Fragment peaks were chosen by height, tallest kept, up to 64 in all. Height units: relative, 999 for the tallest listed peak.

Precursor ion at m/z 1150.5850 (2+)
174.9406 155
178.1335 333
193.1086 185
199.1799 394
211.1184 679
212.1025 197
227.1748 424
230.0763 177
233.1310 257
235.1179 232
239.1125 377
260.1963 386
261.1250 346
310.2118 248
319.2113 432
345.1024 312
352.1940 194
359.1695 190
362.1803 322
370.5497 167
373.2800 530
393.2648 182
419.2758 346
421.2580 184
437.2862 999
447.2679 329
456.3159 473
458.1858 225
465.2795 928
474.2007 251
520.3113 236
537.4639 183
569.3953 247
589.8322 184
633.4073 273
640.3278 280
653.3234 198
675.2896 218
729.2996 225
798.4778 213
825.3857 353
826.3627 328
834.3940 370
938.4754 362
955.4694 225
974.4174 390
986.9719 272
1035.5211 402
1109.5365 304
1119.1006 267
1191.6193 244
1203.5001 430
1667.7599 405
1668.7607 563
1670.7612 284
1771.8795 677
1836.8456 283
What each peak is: 260.1963 -> y2 +IK, 373.2800 -> y3 +L, 520.3113 -> y4 +M[Oxidation], 633.4073 -> y5 +I, 1191.6193 -> y10, 227.1748 -> b2 +II, 465.2795 -> b4 +TH, 456.3159 -> y4-CH4SO, 310.2118 -> b3-H2O, 447.2679 -> b4-H2O, 653.3234 -> b12-NH3++, 825.3857 -> b15-NH3++, 199.1799 -> a2, 437.2862 -> a4, 345.1024 -> DND internal, 352.1940 -> ITH internal, 359.1695 -> PNF internal, 458.1858 -> LDND internal
Candidates:
* IITHPNFNGNTLDNDIM[Oxidation]LIK isolated at M+1	85%
Formula: C101H163N27O32S
Theoretical neutral mass: 2298.1678 Da
Bond coverage: 7 of 19
Neutral mass: 2299.155 Da (M+1 peak)
Order not fixed by the main ion series: T3-H4, P5-N10, T11-D15, I19-K20

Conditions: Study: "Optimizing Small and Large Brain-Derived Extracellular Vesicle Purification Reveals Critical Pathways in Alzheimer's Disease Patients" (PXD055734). The sample under study is from Homo sapiens. The enzyme used for digestion was trypsin. Mass spectrometer Q Exactive, fragmentation HCD.